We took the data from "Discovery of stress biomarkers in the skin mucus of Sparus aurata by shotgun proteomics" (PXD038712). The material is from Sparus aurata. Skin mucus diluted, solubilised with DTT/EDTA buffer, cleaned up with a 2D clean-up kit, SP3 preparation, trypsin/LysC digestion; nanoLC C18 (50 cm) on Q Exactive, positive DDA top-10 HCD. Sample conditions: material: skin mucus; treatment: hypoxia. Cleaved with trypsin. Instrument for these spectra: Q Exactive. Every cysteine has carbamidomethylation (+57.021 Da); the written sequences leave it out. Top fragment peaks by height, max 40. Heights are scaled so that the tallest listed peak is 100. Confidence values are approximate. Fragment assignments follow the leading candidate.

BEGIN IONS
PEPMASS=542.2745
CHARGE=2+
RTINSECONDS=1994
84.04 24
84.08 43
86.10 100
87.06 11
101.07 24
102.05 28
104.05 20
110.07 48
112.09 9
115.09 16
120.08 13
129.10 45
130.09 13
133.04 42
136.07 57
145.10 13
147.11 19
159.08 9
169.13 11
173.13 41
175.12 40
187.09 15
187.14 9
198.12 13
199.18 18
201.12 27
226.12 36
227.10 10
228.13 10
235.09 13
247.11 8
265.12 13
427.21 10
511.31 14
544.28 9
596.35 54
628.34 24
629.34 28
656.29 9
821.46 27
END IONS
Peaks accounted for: 84.04 is Q-NH3 immonium | 86.10 is L/I immonium | 101.07 is Q immonium | 110.07 is H immonium | 173.13 is a2+ | 201.12 is b2+ | 656.29 is y7+
Sequences that fit:
#1 TVVQISGAGHD, uncertain, 60%
Measured neutral mass: 1082.534 Da